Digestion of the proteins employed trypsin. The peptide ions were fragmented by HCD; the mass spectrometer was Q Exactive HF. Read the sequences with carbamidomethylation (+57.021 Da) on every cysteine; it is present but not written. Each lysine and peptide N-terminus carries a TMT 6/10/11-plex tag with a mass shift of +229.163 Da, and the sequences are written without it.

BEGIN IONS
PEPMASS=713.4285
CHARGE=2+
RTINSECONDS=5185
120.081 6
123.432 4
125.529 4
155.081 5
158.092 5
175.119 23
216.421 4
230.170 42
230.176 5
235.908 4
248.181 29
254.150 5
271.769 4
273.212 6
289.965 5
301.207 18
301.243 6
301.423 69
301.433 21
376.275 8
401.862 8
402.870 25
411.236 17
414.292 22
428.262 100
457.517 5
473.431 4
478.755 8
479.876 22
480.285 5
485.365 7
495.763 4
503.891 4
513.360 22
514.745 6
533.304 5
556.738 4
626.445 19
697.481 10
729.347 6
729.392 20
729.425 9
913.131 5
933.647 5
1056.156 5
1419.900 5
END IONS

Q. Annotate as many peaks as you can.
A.
* 175.119 = y1 +R
* 428.262 = y4 +PGV
* 301.207 = b1 +A
* 414.292 = b2 +L
* 513.360 = b3 +V
* 626.445 = b4 +L
* 697.481 = b5 +A
* 158.092 = y1-NH3
* 411.236 = y4-NH3
* 273.212 = a1
* 485.365 = a3
* 254.150 = int. PGV
* 230.170 = cleaved tag

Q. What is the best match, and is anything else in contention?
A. ALVLAWDPGVR (0.99)

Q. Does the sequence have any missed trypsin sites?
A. No missed cleavages.

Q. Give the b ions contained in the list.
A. b1, b2, b3, b4 and b5.